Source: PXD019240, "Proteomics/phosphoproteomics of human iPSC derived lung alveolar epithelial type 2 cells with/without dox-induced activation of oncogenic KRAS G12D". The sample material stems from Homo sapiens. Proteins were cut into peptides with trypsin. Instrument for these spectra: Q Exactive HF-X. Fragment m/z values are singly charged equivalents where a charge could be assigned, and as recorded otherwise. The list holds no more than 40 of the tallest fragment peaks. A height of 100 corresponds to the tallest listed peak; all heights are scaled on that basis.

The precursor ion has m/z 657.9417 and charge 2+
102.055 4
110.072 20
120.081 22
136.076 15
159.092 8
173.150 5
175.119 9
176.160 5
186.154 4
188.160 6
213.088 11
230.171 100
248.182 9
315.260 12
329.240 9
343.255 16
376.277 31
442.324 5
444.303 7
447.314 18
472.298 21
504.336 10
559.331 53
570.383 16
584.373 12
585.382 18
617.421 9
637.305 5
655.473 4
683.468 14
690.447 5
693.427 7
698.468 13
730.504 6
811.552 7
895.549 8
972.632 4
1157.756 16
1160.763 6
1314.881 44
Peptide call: [TMT6plex]-LELLLQK[TMT6plex] 0.75 or [TMT6plex]-LELILQK[TMT6plex] 0.10 or [TMT6plex]-LEILLQK[TMT6plex] 0.10
Mass alone cannot separate the I and L versions.
Annotation (best match): 102.06 (Imm-E), 230.17 (cleaved tag), 315.26 (a1), 343.26 (b1), 376.28 (y1), 444.30 (a2), 472.30 (b2), 504.34 (y2), 585.38 (b3), 617.42 (y3), 698.47 (b4), 730.50 (y4), 811.55 (b5), 972.63 (y6), 1314.88 (parent)